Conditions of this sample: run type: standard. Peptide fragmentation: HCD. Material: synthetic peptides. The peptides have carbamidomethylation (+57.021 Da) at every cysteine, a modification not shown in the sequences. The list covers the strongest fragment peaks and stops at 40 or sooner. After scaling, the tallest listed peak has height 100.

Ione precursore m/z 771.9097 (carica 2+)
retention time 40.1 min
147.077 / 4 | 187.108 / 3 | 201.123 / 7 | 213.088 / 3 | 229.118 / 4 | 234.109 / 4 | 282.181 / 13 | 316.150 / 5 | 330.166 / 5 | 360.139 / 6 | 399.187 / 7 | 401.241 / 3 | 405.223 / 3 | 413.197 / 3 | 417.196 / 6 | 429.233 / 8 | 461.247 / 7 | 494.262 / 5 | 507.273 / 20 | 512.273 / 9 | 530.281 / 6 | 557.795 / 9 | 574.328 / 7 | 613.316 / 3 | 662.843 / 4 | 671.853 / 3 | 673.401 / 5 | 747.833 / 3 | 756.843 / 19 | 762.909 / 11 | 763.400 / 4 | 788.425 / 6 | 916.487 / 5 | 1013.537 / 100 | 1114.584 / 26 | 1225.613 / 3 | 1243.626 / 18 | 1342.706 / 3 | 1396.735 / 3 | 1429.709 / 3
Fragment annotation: [(147.077, "y1"), (234.109, "y2"), (461.247, "y4"), (574.328, "y5"), (673.401, "y6"), (788.425, "y7"), (916.487, "y8"), (1013.537, "y9"), (507.273, "y9²⁺"), (1114.584, "y10"), (557.795, "y10²⁺"), (1243.626, "y11"), (1342.706, "y12"), (671.853, "y12²⁺"), (201.123, "b2"), (429.233, "b4"), (530.281, "b5"), (1396.735, "b13"), (1225.613, "y11-H2O"), (613.316, "y11-H2O²⁺"), (662.843, "y12-H2O²⁺"), (282.181, "b3-H2O"), (512.273, "b5-H2O"), (401.241, "a4"), (762.909, "precursor-H2O²⁺"), (763.400, "precursor-NH3²⁺"), (187.108, "internal SV"), (229.118, "internal VE"), (316.150, "internal SVE"), (330.166, "internal VET"), (417.196, "internal SVET")]
Potential peptides:
- ISVETPQDVLRASQ (prob. 99%)
Modified residues: none
Precursor error: -0.1 ppm
Matched intensity: 86%
Cleavages seen: 11 of 13
Order taken from the database: I1-S2, R11-A12